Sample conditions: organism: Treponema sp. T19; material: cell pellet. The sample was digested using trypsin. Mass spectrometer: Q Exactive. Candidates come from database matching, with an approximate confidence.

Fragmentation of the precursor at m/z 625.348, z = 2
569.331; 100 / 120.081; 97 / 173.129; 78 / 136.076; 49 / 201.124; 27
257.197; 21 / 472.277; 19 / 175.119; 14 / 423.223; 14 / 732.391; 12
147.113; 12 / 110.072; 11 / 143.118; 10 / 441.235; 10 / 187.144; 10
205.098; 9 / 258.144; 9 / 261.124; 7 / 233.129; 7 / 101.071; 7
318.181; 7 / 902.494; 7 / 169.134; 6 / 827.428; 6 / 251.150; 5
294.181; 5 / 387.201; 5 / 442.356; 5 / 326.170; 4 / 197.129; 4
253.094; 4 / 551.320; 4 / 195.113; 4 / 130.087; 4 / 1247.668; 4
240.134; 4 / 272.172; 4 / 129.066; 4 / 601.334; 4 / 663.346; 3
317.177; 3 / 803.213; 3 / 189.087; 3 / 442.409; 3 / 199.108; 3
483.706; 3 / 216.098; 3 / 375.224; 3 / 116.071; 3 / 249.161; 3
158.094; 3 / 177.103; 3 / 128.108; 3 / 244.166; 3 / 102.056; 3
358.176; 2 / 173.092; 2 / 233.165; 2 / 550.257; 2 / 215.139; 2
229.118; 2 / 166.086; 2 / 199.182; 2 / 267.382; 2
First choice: SLFGLYPPVEK
ID confidence: confident, 99%
Molecular formula: C61H92N12O16
Monoisotopic mass: 1248.6754 Da
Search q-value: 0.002
From protein: Phosphonate ABC transporter, ATP-binding protein (HMPREF9195_00025, A0AA87TFW8)
Residues whose order the peaks leave open: S1-L2, G4-L5, V9-E10
Ion assignments: 147.113 y1; 375.224 y3; 472.277 y4; 569.331 y5; 732.391 y6; 902.494 y8; 201.124 b2; 130.087 y1-NH3; 258.144 y2-H2O; 551.320 y5-H2O; 387.201 b4-H2O; 663.346 b6-H2O; 173.129 a2; 169.134 internal PV-CO; 177.103 internal FG-CO; 195.113 internal PP; 197.129 internal PV; 205.098 internal FG; 229.118 internal VE; 233.129 internal YP-CO; 261.124 internal YP; 294.181 internal PPV; 318.181 internal LFG; 326.170 internal PVE; 358.176 internal YPP; 423.223 internal PPVE; 102.056 E immonium; 120.081 F immonium; 136.076 Y immonium